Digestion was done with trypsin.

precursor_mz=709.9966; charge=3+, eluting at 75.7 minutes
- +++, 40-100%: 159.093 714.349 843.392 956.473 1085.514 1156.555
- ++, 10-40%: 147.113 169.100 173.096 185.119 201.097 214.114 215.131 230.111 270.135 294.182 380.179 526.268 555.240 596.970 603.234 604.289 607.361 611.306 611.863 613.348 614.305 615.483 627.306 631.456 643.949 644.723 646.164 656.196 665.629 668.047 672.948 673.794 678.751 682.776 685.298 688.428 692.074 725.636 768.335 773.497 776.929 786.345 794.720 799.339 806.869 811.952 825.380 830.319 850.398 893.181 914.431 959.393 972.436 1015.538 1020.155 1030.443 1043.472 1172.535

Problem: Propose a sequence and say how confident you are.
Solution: AAAPEGGMTWAELESTTMFK (0.99)

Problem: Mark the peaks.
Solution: 147.113 y1; 159.093 imm W; 294.182 y2; 526.268 y4; 685.298 b8; 714.349 y6; 768.335 b9-H2O; 786.345 b9; 825.380 y7-H2O; 843.392 y7; 956.473 y8; 972.436 b10; 1043.472 b11; 1085.514 y9; 1156.555 y10

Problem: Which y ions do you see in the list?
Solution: y1, y2, y4, y6, y7, y8, y9 and y10.

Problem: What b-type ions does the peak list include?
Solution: b8, b9, b10 and b11.